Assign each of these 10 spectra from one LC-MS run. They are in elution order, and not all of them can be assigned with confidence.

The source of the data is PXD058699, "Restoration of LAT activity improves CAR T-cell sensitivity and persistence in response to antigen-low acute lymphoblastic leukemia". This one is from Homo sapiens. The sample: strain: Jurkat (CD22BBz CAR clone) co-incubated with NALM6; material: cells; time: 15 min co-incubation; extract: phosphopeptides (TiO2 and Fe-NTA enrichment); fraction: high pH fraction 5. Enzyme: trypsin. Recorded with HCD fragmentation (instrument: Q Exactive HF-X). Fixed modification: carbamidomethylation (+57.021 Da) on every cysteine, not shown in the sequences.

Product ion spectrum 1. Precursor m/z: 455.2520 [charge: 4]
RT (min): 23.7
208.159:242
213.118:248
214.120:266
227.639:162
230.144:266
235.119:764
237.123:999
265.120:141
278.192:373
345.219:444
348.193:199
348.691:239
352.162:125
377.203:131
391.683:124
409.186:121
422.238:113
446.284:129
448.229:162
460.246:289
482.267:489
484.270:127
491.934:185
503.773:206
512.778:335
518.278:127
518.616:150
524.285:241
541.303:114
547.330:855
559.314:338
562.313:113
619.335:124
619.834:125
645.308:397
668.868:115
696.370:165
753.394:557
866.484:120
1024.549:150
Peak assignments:
  208.16 y2+
  214.12 internal-VN
  230.14 b2-H2O+
  235.12 internal-PH
  345.22 y3+
  348.19 b6++
  348.69 y6++
  352.16 internal-HVD
  377.20 y7++
  409.19 internal-GHVD
  448.23 internal-PHVN
  460.25 y4+
  482.27 b4+
  484.27 y9++
  491.93 b14+++
  503.77 y10-H2O++
  512.78 y10++
  524.29 y15+++
  541.30 y5-H2O+
  559.31 y5+
  562.31 y11++
  619.34 y12++
  619.83 y12++ isotope
  668.87 y13++
  696.37 y6+
  753.39 y7+
  866.48 y8+
  1024.55 y10+
Sequences that fit:
#1 DK[Label:2H(4)]PHVNVGTIGHVDHGK[Label:2H(4)]	0.99
PTMs: a SILAC label on K2 and a SILAC label on K17; Monoisotopic mass: 1816.9784 Da; Precursor error: +0.3 ppm

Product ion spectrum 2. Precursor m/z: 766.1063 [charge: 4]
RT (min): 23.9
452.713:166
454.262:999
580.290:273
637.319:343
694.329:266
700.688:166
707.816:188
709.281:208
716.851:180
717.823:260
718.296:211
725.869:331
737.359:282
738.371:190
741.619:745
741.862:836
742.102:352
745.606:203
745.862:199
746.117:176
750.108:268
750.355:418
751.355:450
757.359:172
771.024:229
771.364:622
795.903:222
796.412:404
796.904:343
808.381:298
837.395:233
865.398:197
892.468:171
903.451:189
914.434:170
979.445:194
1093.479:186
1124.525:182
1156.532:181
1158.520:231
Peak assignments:
  452.71 b8++
  454.26 b4-H3PO4+
  580.29 y8+
  637.32 y9+
  694.33 y10+
  707.82 y32++++
  741.62 parent-H3PO4++++
  750.11 parent-CH4SO++++
  750.36 parent-CH4SO++++ isotope
  751.36 y11+
  771.02 b23+++
  771.36 y28+++
  808.38 y12+
  837.40 y30+++
  865.40 y13+
  892.47 b16-H3PO4++
  979.45 y15+
  1093.48 y17+
  1156.53 y28++
Sequences that fit:
#1 R[Label:13C(6)]AHT[Phospho]PTPGIYM[Oxidation]GR[Label:13C(6)]PTHSGGGGGGGGGGGGGGGGR[Label:13C(6)]	0.75
#2 R[Label:13C(6)]AHTPT[Phospho]PGIYM[Oxidation]GR[Label:13C(6)]PTHSGGGGGGGGGGGGGGGGR[Label:13C(6)]	0.10
Positional isomers that this scan does not fully resolve.

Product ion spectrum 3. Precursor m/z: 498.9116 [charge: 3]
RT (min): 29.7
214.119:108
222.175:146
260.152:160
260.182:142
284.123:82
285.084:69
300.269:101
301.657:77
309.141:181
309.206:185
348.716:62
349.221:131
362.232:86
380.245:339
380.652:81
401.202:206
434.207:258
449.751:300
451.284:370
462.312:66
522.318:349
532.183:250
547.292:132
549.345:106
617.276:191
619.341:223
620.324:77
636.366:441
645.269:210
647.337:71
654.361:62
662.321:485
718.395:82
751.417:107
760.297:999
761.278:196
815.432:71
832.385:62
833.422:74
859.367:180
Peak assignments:
  214.12 internal-VN
  222.18 y2+
  309.21 y3+
  362.23 y4-H2O+
  380.25 y4+
  380.65 b6++
  434.21 b4-H3PO4+
  451.28 y5+
  522.32 y6+
  532.18 b4+
  547.29 b5-H3PO4+
  617.28 a5+
  619.34 y7-NH3+
  636.37 y7+
  645.27 b5+
  662.32 b6-H3PO4+
  718.40 y8-NH3+
  760.30 b6+
  833.42 y9-NH3+
  859.37 b7+
Sequences that fit:
#1 SR[Label:13C(6)]S[Phospho]DIDVNAAASAK[Label:2H(4)]	0.55
#2 S[Phospho]R[Label:13C(6)]SDIDVNAAASAK[Label:2H(4)]	0.40
Positional isomers that this scan does not fully resolve.

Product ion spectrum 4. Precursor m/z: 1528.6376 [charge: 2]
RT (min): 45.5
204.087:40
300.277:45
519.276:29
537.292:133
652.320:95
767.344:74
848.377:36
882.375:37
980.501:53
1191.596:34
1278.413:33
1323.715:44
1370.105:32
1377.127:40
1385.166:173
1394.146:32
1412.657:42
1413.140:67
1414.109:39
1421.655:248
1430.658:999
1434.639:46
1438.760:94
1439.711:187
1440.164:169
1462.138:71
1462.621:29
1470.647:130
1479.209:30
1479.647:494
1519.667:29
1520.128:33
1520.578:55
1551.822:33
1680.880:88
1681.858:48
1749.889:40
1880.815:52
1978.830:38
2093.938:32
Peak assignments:
  519.28 y5-H2O+
  537.29 y5+
  652.32 y6+
  767.34 y7+
  848.38 b9+
  882.38 y8+
  980.50 b10+
  1191.60 b12+
  1278.41 y11-H3PO4+
  1323.72 b13+
  1414.11 y26-H3PO4++
  1438.76 b14+
  1479.65 parent-H3PO4++
  1520.13 parent-NH3++
  1551.82 b15+
  1680.88 b16+
  1749.89 b17-H3PO4+
Sequences that fit:
#1 MATLTSGGEK[Label:2H(4)]PNK[Label:2H(4)]DLES[Phospho]CS[Phospho]DDDNQGSK[Label:2H(4)]	0.99
PTMs: a SILAC label on K10, a SILAC label on K13, phosphorylation on S17, phosphorylation on S19 and a SILAC label on K27; Monoisotopic mass: 3055.2578 Da; Precursor error: +0.9 ppm

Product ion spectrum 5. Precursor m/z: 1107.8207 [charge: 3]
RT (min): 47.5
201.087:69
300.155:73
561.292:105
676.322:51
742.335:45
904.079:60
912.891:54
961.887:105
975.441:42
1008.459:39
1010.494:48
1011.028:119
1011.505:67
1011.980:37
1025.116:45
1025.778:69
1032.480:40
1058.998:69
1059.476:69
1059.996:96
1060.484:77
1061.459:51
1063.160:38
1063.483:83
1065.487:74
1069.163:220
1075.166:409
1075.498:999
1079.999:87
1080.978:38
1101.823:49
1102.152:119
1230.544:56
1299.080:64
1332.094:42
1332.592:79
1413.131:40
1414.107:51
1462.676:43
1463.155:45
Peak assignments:
  201.09 b2+
  300.16 b3+
  561.29 y5+
  676.32 y6+
  742.34 y13++
  1065.49 b10+
  1075.17 parent-H3PO4+++
  1075.50 parent-H3PO4+++ isotope
  1080.00 y19-H3PO4++
  1101.82 parent-H2O+++
  1102.15 parent-NH3+++
  1230.54 y22-H3PO4++
  1299.08 y23-H3PO4++
  1332.09 b24-H3PO4++
  1332.59 b24-H3PO4++ isotope
  1413.13 y25-H3PO4++
  1462.68 y26-H3PO4++
Sequences that fit:
#1 EAVVDLHADDS[Phospho]R[Label:13C(6)]ISEDETER[Label:13C(6)]NGDDGTHDK[Label:2H(4)]	0.55
#2 EAVVDLHADDSR[Label:13C(6)]IS[Phospho]EDETER[Label:13C(6)]NGDDGTHDK[Label:2H(4)]	0.30
Positional isomers that this scan does not fully resolve.

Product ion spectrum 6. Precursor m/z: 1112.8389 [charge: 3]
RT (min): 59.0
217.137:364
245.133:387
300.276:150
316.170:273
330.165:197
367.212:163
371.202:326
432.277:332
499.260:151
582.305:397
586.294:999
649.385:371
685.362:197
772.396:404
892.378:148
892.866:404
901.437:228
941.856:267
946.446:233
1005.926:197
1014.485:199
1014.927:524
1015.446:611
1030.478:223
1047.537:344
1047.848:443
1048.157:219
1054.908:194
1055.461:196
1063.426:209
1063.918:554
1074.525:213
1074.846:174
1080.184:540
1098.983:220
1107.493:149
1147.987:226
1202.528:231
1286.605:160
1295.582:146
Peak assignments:
  330.17 b3+
  586.29 b12++
  649.39 y6+
  1080.18 parent-H3PO4+++
  1286.61 b13+
  1295.58 b25-H3PO4++
Sequences that fit:
#1 TIDLGAAAHYTGDK[Label:2H(4)]AS[Phospho]PDQNASTHT[Phospho]PQSSVK[Label:2H(4)]	0.15
#2 TIDLGAAAHYTGDK[Label:2H(4)]AS[Phospho]PDQNAS[Phospho]THTPQSSVK[Label:2H(4)]	0.10
#3 TIDLGAAAHYTGDK[Label:2H(4)]ASPDQNAS[Phospho]THT[Phospho]PQSSVK[Label:2H(4)]	0.10
#4 TIDLGAAAHYTGDK[Label:2H(4)]AS[Phospho]PDQNAST[Phospho]HTPQSSVK[Label:2H(4)]	0.05
Positional isomers that this scan does not fully resolve.

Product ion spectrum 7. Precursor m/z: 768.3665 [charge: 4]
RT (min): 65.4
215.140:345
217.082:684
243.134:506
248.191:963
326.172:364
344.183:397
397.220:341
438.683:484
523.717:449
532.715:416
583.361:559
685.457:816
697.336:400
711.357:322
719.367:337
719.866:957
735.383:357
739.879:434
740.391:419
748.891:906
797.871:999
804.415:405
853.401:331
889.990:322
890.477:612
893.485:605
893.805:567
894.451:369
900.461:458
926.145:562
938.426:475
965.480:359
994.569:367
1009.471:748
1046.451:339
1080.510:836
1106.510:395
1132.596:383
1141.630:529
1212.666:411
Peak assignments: -
Sequences that fit: not identified

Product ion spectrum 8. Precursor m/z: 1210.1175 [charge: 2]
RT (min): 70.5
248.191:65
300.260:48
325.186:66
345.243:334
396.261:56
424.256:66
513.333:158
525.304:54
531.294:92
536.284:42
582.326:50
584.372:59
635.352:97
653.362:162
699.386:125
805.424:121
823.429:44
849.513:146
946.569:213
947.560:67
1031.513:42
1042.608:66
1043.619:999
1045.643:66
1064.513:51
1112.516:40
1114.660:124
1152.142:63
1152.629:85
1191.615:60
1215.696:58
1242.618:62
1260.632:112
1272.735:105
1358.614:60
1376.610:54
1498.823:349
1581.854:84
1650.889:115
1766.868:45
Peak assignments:
  248.19 y2+
  325.19 b4+
  345.24 y3+
  396.26 a5+
  424.26 b5+
  513.33 y5+
  525.30 b6+
  531.29 internal-PPPPAA
  582.33 b7+
  584.37 y6+
  635.35 b8-H2O+
  653.36 b8+
  823.43 b10-H3PO4+
  849.51 y9+
  946.57 y10+
  1043.62 y11+
  1114.66 y12+
  1215.70 y13+
  1272.74 y14+
  1376.61 b15+
  1498.82 y16+
  1581.85 y17-H3PO4+
  1766.87 y18+
Sequences that fit:
#1 GPVAVTGAST[Phospho]PEGTAPPPPAAPAPPK[Label:2H(4)]	0.90
#2 GPVAVTGAS[Phospho]TPEGTAPPPPAAPAPPK[Label:2H(4)]	0.10
Positional isomers that this scan does not fully resolve.
PTMs: phosphorylation on T10 and a SILAC label on K26; Monoisotopic mass: 2418.2134 Da; Precursor error: +2.9 ppm

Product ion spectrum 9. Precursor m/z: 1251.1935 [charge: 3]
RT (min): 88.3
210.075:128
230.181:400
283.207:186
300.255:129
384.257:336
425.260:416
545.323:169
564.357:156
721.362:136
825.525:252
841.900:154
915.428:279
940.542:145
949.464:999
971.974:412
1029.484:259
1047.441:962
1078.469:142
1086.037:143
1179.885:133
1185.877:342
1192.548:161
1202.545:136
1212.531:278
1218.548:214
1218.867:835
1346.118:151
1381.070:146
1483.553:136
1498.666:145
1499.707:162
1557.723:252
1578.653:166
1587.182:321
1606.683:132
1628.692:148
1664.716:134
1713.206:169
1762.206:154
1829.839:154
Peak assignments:
  230.18 b2+
  283.21 b3-H2O+
  384.26 b4-H3PO4+
  564.36 y5+
  721.36 y12++
  825.53 y7+
  841.90 y15-H3PO4++
  915.43 y16-H3PO4++
  940.54 y8+
  971.97 y17-H3PO4++
  1029.48 y18-H3PO4++
  1078.47 y18++
  1086.04 y19-H3PO4++
  1192.55 y20++
  1218.55 parent-H3PO4+++
  1483.55 b13+
  1498.67 b14-H3PO4+
  1578.65 y27-NH3++
  1829.84 y16-H3PO4+
Sequences that fit:
#1 K[Label:2H(4)]PAT[Phospho]PAEDDEDDDIDLFGS[Phospho]DNEEEDK[Label:2H(4)]EAAQLR[Label:13C(6)]	0.90
PTMs: a SILAC label on K1, phosphorylation on T4, phosphorylation on S19, a SILAC label on K26 and a heavy SILAC label on R32; Monoisotopic mass: 3750.5530 Da; Precursor error: +1.5 ppm

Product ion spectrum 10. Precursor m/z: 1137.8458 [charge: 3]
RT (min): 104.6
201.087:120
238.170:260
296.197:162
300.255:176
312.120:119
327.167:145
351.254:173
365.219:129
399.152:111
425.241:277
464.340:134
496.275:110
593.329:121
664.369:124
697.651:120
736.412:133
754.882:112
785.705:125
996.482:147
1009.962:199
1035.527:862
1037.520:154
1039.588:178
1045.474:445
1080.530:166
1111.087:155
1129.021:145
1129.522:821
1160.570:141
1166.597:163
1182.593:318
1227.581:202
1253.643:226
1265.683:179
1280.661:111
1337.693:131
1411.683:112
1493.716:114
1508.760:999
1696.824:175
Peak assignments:
  201.09 b2+
  238.17 y2+
  312.12 b3-H2O+
  351.25 y3+
  399.15 b4-H2O+
  464.34 y4+
  1111.09 y23-H3PO4++
  1337.69 y15-H3PO4+
Sequences that fit:
#1 EAESCDCLQGFQLTHSLGGGTGS[Phospho]GM[Oxidation]GTLLISK[Label:2H(4)]	0.25
#2 EAESCDCLQGFQLTHSLGGGTGSGM[Oxidation]GT[Phospho]LLISK[Label:2H(4)]	0.25
#3 EAESCDCLQGFQLTHSLGGGT[Phospho]GSGM[Oxidation]GTLLISK[Label:2H(4)]	0.10
Positional isomers that this scan does not fully resolve.